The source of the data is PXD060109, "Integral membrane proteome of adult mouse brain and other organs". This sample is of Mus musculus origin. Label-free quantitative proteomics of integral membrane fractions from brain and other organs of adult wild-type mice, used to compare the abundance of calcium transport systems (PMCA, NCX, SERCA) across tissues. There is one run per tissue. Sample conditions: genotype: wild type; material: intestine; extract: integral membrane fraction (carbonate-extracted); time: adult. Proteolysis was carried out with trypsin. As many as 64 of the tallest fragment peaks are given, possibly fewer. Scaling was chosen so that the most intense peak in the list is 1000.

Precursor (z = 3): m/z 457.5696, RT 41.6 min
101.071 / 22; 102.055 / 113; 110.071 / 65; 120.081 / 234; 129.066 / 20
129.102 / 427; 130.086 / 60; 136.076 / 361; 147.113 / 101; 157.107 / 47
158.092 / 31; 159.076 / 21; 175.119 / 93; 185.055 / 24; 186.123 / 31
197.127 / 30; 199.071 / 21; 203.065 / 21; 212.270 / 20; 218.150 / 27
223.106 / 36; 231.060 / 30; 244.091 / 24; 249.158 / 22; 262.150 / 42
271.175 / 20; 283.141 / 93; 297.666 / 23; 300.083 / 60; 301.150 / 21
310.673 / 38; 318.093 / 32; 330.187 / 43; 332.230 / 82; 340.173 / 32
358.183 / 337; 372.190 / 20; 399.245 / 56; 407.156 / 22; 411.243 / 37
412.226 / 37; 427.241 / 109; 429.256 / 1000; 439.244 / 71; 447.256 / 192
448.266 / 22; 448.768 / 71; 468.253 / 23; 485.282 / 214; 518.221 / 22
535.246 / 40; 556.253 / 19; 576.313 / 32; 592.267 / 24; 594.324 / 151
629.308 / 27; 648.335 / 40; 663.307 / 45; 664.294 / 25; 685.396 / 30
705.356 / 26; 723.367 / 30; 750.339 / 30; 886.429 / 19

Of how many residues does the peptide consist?
Residues: 11.

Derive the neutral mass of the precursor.
1369.687 Da = 3 × (m/z − 1.00728).

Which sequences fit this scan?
{"IKENYEFN(deam)GKK": "very high"}

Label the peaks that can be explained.
imm. E at 102.055; imm. F at 120.081; y1-H2O at 129.102; y1-NH3 at 130.086; imm. Y at 136.076; y1 at 147.113; y5^2+ at 297.666; int. N(deam)GK at 301.150; y3 at 332.230; int. KEN at 372.190; int. ENY at 407.156; y4 at 447.256; y9-H2O^2+ at 556.253; y5 at 594.324; y10^2+ at 629.308; b5 at 648.335; y6-H2O at 705.356; y6 at 723.367; y7 at 886.429

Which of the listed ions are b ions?
b5.

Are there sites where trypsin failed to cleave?
The peptide has 2, after K2 and K10.